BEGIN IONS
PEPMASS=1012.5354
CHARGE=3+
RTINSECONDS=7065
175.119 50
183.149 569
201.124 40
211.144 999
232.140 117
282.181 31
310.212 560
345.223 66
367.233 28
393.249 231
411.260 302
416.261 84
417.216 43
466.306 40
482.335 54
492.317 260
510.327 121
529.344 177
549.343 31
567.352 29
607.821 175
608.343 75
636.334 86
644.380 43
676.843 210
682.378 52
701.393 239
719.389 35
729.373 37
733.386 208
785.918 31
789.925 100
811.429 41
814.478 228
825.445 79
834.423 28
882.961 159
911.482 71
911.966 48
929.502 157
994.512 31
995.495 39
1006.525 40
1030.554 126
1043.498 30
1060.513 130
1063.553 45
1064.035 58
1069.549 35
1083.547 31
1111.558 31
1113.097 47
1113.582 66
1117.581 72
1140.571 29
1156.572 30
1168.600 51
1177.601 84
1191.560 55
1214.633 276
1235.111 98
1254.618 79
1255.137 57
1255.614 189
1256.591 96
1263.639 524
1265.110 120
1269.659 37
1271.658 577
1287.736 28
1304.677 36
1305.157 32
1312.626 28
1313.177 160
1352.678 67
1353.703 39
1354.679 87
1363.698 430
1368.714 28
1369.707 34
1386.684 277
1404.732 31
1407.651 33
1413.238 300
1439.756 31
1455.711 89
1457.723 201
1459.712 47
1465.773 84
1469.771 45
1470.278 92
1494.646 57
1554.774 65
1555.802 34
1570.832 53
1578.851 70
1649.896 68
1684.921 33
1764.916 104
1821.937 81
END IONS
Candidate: PLVTVGDEVNRGDILADGPSTDLGDLALGR
Assignment confidence: 0.90
Elemental formula: C129H215N37O47 | Theoretical neutral mass: 3034.5571 Da | Precursor mass error: +9.0 ppm | Cleavages seen: 27 of 29
Fragment ions:
y1 +R 175.119
y2 +G 232.140
y3 +L 345.223
y4 +A 416.261
y5 +L 529.344
y6 +D 644.380
y7 +G 701.393
y8 +L 814.478
y9 +D 929.502
y10 +T 1030.554
y11 +S 1117.581
y12 +P 1214.633
y12++ 607.821
y13 +G 1271.658
y13++ 636.334
y14 +D 1386.684
y15 +A 1457.723
y15++ 729.373
y16 +L 1570.832
y16++ 785.918
y20++ 1006.525
y21++ +N 1063.553
y22++ +V 1113.097
y23++ +E 1177.601
y24++ +D 1235.111
y25++ +G 1263.639
y26++ +V 1313.177
y27++ +T 1363.698
y28++ +V 1413.238
y29++ +L 1469.771
b2 +PL 211.144
b3 +V 310.212
b4 +T 411.260
b5 +V 510.327
b6 +G 567.352
b7 +D 682.378
b8 +E 811.429
b13 1352.678
b13++ 676.843
b14 +I 1465.773
b14++ 733.386
b15 +L 1578.851
b15++ 789.925
b16 +A 1649.896
b16++ 825.445
b17 +D 1764.916
b17++ 882.961
b18 +G 1821.937
b18++ 911.482
b22++ 1111.558
y13-NH3 1254.618
y23-H2O++ 1168.600
y27-H2O++ 1354.679
y28-NH3++ 1404.732
b4-H2O 393.249
b5-H2O 492.317
b6-H2O 549.343
b20-H2O++ 994.512
a2 183.149
a5 482.335
VT internal 201.124
y29++ M+1 1470.278

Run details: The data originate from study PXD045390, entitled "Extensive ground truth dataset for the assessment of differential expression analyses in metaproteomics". Proteins were subjected to digestion with trypsin. Peptides were fragmented with HCD and the spectra were recorded on Orbitrap Exploris 480.